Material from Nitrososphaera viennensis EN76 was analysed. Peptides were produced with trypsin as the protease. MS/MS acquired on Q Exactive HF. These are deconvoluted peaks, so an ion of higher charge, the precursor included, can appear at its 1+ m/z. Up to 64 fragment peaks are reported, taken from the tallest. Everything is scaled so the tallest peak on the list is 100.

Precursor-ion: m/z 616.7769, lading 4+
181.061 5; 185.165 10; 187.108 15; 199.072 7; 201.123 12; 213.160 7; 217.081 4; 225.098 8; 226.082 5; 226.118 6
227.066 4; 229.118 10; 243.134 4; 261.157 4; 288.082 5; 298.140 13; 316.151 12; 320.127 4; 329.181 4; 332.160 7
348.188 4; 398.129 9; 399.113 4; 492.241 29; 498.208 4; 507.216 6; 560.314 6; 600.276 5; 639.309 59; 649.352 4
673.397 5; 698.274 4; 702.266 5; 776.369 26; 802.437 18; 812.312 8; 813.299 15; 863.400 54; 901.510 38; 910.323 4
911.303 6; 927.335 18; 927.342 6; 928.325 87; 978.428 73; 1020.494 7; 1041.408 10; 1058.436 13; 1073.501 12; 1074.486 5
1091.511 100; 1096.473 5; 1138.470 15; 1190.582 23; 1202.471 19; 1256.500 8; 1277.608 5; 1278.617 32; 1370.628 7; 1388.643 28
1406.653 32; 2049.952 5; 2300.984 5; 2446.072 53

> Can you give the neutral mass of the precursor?
Using (m/z − 1.00728) × 4, the mass is 2463.078 Da.

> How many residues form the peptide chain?
23 residues.

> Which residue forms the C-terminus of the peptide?
That is lysine (K).

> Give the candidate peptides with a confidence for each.
  QN(+0.98)GDNKGDDIESVLDSHFGSSNK (prob. 0.90)
  QNGDN(+0.98)KGDDIESVLDSHFGSSNK (prob. 0.05)

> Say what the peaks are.
y10 1091.511, b9-NH3 928.325, y9 978.428, y6 639.309, y8 863.400, y13 1406.653, y5 492.241, y13-H2O 1388.643, y7 776.369, y11 1190.582, internal-SV 187.108, b8-NH3 813.299, b10 1058.436, internal-ESV-H2O 298.140, y10-H2O 1073.501, internal-DI-CO 201.123, internal-ESV 316.151, internal-DI 229.118, b10-NH3 1041.408, internal-VL-CO 185.165, b4-H2O 398.129, b12-H2O 1256.500, b8-H2O 812.312, internal-SH 225.098, internal-ES-H2O 199.072, internal-VL 213.160, b9-H2O 927.342, y10-NH3 1074.486, y12 1277.608, internal-N(+0.98)GD 288.082, b2-H2O 226.082, y3 348.188, internal-ES 217.081, y2 261.157, internal-IE 243.134, b4-NH3 399.113, b2-NH3 227.066, b7-NH3 698.274

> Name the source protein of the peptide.
CARDB domain-containing protein (NVIE_028570, A0A060HUM0), residues 568 to 590.